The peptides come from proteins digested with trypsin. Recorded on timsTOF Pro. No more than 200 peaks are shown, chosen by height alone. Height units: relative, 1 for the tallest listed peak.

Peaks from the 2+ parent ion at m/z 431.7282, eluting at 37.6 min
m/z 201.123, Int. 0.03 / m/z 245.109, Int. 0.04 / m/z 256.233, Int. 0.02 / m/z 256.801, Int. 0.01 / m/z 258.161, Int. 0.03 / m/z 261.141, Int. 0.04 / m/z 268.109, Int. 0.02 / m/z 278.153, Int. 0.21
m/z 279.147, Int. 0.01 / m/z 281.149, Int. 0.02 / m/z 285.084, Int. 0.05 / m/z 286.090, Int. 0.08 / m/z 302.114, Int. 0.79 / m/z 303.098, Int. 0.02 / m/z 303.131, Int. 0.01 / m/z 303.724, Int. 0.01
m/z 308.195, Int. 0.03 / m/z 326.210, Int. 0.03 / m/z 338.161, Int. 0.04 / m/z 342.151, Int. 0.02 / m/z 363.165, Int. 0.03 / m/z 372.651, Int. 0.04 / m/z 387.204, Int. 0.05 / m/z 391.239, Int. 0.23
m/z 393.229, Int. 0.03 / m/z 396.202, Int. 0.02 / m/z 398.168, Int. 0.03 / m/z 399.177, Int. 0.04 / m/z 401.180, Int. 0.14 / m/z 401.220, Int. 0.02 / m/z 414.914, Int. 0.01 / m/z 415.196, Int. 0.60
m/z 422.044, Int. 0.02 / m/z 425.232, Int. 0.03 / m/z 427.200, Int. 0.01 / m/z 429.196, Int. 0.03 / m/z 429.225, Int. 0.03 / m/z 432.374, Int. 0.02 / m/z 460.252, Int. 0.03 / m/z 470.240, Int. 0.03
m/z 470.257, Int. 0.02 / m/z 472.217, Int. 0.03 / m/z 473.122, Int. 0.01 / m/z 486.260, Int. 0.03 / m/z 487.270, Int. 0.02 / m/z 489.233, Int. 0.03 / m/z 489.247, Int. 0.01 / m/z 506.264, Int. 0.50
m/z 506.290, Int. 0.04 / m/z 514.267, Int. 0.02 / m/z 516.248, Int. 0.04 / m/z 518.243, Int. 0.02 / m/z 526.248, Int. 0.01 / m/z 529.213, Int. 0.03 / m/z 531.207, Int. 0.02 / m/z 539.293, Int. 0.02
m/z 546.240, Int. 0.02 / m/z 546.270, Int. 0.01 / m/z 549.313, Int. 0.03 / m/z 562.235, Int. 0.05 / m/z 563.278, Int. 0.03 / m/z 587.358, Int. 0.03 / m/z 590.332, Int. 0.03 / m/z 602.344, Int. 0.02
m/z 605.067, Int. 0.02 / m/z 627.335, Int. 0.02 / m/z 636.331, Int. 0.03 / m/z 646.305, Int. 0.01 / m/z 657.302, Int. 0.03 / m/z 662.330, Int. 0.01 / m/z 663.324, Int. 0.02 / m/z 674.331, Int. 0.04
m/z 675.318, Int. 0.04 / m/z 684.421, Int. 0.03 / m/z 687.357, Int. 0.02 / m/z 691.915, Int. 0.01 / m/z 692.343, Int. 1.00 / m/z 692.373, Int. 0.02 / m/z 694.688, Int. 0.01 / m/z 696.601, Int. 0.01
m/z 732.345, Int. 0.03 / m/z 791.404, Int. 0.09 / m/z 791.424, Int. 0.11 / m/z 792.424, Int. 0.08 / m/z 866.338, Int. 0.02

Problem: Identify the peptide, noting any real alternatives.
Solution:
  AVWDIMK | 99%

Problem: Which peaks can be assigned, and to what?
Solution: 278.153 (y2); 302.114 (WD internal); 338.161 (y5-NH3++); 387.204 (y6-H2O++); 391.239 (y3); 396.202 (y6++); 401.180 (VWD internal); 415.196 (WDI internal); 472.217 (b4); 489.233 (y4-NH3); 506.264 (y4); 514.267 (VWDI internal); 546.240 (WDIM internal); 674.331 (y5-H2O); 675.318 (y5-NH3); 692.343 (y5); 791.404 (y6)

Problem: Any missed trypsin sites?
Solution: No missed cleavages.